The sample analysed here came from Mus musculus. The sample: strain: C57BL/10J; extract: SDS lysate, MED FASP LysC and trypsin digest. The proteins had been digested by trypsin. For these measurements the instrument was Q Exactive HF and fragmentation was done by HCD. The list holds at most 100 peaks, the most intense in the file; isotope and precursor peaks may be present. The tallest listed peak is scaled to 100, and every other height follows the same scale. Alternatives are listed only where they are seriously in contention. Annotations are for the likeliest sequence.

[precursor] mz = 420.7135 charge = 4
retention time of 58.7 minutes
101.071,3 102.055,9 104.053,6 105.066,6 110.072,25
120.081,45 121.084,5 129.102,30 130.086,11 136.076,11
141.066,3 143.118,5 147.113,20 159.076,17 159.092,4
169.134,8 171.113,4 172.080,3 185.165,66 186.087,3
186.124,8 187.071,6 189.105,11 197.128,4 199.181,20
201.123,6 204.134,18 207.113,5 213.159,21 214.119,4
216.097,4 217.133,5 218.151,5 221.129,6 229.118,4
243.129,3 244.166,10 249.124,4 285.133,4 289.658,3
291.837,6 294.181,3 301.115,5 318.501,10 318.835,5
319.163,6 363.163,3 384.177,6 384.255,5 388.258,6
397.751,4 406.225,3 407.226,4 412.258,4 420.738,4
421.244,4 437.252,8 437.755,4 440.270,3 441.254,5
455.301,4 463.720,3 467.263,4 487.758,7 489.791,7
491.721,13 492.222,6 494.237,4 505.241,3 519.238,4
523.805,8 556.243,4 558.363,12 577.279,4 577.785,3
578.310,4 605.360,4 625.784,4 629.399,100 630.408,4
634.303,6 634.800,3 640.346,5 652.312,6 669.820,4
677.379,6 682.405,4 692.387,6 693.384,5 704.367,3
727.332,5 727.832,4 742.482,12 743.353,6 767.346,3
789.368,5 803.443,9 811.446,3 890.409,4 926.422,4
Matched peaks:
m/z 147.113: y1
m/z 204.134: y2
m/z 319.163: y3
m/z 505.241: y4
m/z 652.312: y5
m/z 789.368: y6
m/z 926.422: y7
m/z 463.720: y7 2+
m/z 577.279: y9 2+
m/z 634.303: y10 2+
m/z 669.820: y11 2+
m/z 727.332: y12 2+
m/z 129.102: y1-H2O
m/z 130.086: y1-NH3
m/z 186.124: y2-H2O
m/z 519.238: y8-NH3 2+
m/z 625.784: y10-NH3 2+
m/z 199.181: a2
m/z 301.115: internal DAN
m/z 101.071: imm Q
m/z 110.072: imm H
m/z 120.081: imm F
m/z 159.092: imm W
m/z 121.084: imm F isotope
m/z 577.785: y9 2+ isotope
m/z 634.800: y10 2+ isotope
m/z 727.832: y12 2+ isotope
What it could be: {"LIDANVQHHFWDGK": "99%"}
Mods: none
Chemical formula: C77H110N22O21
Theoretical neutral mass: 1678.8216 Da
Share of listed intensity explained: 31%
Cleavages seen: 11 of 13
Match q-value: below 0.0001
Protein: Scrapie-responsive protein 1 (Scrg1, O88745)
Position in protein: 50-63
Precursor neutral mass: 1678.825 Da
Order not shown by the fragments: V6-Q7
Probable second peptide in the scan: VIAGIGLAK, 2+, precursor 421.28. Ions: b2 213.159, y2 218.151, y4 388.258, y6 558.363, y7 629.399, y8 742.482